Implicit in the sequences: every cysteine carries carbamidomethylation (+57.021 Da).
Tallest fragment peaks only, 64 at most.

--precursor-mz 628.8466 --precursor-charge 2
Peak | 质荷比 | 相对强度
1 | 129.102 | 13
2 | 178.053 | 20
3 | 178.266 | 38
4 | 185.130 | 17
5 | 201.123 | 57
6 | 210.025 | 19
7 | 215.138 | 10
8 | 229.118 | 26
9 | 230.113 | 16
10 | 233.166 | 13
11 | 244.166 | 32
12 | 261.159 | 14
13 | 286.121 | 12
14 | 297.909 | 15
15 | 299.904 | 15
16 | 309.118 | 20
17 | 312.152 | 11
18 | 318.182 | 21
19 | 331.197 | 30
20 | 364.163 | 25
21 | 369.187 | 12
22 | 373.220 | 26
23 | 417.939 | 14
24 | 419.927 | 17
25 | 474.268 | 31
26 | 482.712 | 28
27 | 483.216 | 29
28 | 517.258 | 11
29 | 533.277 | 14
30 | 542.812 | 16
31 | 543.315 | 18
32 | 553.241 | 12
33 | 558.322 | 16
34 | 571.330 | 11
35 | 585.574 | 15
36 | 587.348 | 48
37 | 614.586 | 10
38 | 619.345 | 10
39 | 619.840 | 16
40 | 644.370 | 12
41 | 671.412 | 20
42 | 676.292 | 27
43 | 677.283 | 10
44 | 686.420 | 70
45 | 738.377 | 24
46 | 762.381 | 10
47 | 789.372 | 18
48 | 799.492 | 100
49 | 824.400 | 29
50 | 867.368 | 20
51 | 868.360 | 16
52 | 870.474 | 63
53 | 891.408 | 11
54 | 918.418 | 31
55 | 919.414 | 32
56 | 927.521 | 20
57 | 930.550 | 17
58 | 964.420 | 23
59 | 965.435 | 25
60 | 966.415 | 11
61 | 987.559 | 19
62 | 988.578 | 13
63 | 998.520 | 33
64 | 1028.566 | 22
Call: DLTQQINLSPK, 95%
Chemical formula: C54H93N15O19 | Monoisotopic mass: 1255.6772 Da | Precursor mass error: +1.1 ppm | Matched intensity: 19% | Cleavages seen: 7 of 10 | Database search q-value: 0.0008 | Organism: Mus musculus | Neutral mass: 1255.679 Da
Peak assignments: 244.166 (y2); 331.197 (y3); 558.322 (y5); 671.412 (y6); 927.521 (y8); 1028.566 (y9); 571.330 (y10^2); 229.118 (b2); 129.102 (y1-H2O); 312.152 (b3-H2O); 201.123 (a2); 619.840 (precursor-H2O^2)
Likely also present: NGPGMLVLTPTR, 2+, precursor 628.34. Ions: 373.220 (y3); 474.268 (y4); 587.348 (y5); 686.420 (y6); 987.559 (y9)

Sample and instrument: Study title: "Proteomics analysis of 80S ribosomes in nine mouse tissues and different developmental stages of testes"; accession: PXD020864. Species sampled: Mus musculus. The study profiles the protein composition of 80S monosomes purified from nine adult mouse tissues to look for tissue-specific ribosome heterogeneity. It also profiles testes at 1, 2, 3 and 4 weeks after birth to follow ribosome composition during testis development. Sample conditions: material: testis; time: 4 weeks postnatal; extract: 80S ribosome (monosome) proteins. The protein sample was treated with trypsin for digestion. Acquisition: HCD on Orbitrap Fusion Lumos.